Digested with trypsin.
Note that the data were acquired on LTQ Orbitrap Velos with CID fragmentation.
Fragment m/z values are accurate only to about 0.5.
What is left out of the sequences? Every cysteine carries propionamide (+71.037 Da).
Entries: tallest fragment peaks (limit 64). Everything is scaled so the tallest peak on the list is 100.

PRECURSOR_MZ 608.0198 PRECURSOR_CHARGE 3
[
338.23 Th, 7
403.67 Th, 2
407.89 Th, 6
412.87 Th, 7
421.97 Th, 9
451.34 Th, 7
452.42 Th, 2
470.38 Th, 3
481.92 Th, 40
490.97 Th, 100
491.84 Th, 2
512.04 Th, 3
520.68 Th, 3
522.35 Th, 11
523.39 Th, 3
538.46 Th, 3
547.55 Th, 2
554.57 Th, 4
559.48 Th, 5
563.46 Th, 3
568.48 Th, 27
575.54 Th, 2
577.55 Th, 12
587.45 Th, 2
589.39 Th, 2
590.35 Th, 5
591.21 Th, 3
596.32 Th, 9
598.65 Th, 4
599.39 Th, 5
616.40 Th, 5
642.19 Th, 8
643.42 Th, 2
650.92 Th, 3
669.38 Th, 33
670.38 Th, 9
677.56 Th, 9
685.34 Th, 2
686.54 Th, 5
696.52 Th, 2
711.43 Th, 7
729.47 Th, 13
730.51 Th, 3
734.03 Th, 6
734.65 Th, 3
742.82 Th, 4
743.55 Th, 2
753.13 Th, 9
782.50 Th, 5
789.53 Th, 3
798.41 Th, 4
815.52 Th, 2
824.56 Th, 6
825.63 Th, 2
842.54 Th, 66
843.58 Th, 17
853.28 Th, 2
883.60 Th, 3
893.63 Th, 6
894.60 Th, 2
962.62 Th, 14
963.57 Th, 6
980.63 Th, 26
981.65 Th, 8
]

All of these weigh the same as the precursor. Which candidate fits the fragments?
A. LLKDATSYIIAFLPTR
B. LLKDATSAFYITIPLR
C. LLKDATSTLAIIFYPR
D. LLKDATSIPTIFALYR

Select D (LLKDATSIPTIFALYR).

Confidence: 99%
Peak assignments: 338.23 [y2] | 421.97 [b8^2] | 451.34 [y3] | 481.92 [y8-H2O^2] | 490.97 [y8^2] | 522.35 [y4] | 547.55 [y9^2] | 568.48 [b11-H2O^2] | 577.55 [b11^2] | 650.92 [b12^2] | 669.38 [y5] | 670.38 [y5 isotope] | 686.54 [b13^2] | 711.43 [b7-H2O] | 729.47 [b7] | 730.51 [b7 isotope] | 782.50 [y6] | 842.54 [b8] | 843.58 [b8 isotope] | 883.60 [y7] | 962.62 [y8-H2O] | 980.63 [y8] | 981.65 [y8 isotope]